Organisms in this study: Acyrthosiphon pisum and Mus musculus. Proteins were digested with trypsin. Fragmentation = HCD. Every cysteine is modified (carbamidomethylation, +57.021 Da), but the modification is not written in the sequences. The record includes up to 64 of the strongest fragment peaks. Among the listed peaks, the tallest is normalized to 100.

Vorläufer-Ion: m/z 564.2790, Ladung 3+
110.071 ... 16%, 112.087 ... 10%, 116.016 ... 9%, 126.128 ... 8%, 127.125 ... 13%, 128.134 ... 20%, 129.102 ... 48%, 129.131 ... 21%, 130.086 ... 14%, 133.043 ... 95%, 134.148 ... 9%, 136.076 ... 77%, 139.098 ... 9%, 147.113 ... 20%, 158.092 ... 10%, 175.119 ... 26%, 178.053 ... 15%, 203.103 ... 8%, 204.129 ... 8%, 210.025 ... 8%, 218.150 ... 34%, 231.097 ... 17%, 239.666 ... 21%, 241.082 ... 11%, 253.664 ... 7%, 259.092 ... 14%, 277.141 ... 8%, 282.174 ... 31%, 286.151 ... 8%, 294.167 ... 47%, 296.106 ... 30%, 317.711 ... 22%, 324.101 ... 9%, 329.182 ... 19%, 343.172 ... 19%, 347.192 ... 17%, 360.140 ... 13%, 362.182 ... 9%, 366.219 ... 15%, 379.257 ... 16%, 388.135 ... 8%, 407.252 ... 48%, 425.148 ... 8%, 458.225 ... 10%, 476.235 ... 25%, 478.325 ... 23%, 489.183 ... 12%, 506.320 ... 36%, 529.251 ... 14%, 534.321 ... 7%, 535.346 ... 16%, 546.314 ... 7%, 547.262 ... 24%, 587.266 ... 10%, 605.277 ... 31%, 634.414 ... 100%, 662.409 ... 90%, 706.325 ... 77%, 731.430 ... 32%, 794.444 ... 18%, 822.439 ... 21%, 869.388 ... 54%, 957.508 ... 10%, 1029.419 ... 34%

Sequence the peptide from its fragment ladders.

The neutral mass is 1689.815 Da for the 3+ precursor at m/z 564.2790.

The y-ion series, read from the C-terminus, with a start of 19.018 (water plus a proton):
y1 147.113: +128.095 = K
y2 218.150: +71.037 = A
y3 347.192: +129.042 = E
y4 476.235: +129.043 = E
y5 605.277: +129.042 = E
y6 706.325: +101.048 = T
y7 869.388: +163.063 = Y
y8 1029.419: +160.031 = C(+57.02)
Mass difference, last y ion to MH+: 661.40 = a gap of unknown composition

The b ions, taken from the N-terminus, build up from a proton (1.007):
b2 294.167: +293.160 = possibly H + R (order not shown)
b3 407.252: +113.085 = L/I
b4 506.320: +99.068 = V
b ion 662.409: +156.089 = possibly R, or G + V (order not shown)
b ion 822.439: +160.030 = C(+57.02)

Combined: (293.160 Da)LV(156.089 Da)CYTEEEAK. These steps give only the mass of each gap. Mass does not tell L from I, so L stands for either.

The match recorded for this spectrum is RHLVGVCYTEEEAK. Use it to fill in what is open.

Gap 293.160 -> RH (293.160)
Gap 156.089 -> GV (156.090)
Its calculated mass is 1689.814 Da, and the precursor gives 1689.815.

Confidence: 0.99
Matched peaks: {"imm. H": 110.071, "imm. R-NH3": 112.087, "y1-H2O": 129.102, "y1-NH3": 130.086, "imm. C(cam)": 133.043, "imm. Y": 136.076, "y1": 147.113, "internal TE-CO": 203.103, "b3++": 204.129, "y2": 218.150, "internal TE": 231.097, "internal EE-H2O": 241.082, "b4++": 253.664, "internal EE": 259.092, "b2-NH3": 277.141, "b5++": 282.174, "b2": 294.167, "internal CY-CO": 296.106, "internal CY": 324.101, "y3-H2O": 329.182, "y3": 347.192, "internal TEE": 360.140, "a3": 379.257, "internal EEE": 388.135, "b3": 407.252, "internal CYT": 425.148, "y4-H2O": 458.225, "y4": 476.235, "a4": 478.325, "internal TEEE": 489.183, "b4": 506.320, "b5-NH3": 546.314, "y5-H2O": 587.266, "y5": 605.277, "a6": 634.414, "b6": 662.409, "y6": 706.325, "a7": 794.444, "b7": 822.439, "y7": 869.388, "y8": 1029.419}